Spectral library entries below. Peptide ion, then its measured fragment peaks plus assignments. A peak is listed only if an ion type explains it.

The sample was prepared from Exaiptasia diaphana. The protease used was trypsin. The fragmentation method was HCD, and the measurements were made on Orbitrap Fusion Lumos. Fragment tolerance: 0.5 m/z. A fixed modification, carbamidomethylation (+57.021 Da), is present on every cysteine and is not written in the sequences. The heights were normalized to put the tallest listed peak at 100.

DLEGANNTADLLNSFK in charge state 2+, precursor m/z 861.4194
120.1 = 32 = imm. F, 129.1 = 49 = y1-H2O, 147.2 = 27 = y1, 201.2 = 100 = a2, 229.1 = 60 = b2
294.2 = 18 = y2, 358.2 = 16 = b3, 381.3 = 30 = y3, 415.2 = 20 = b4, 468.3 = 15 = b5-H2O
478.3 = 15 = y4-NH3, 495.3 = 55 = y4, 496.3 = 18 = y4 isotope, 608.3 = 36 = y5, 721.5 = 40 = y6
836.5 = 36 = y7, 837.4 = 22 = y7 isotope, 907.5 = 41 = y8, 908.6 = 25 = y8 isotope, 1008.6 = 38 = y9
1009.6 = 16 = y9 isotope, 1122.6 = 27 = y10, 1236.7 = 28 = y11, 1364.8 = 20 = y13
Estimated probability: 0.99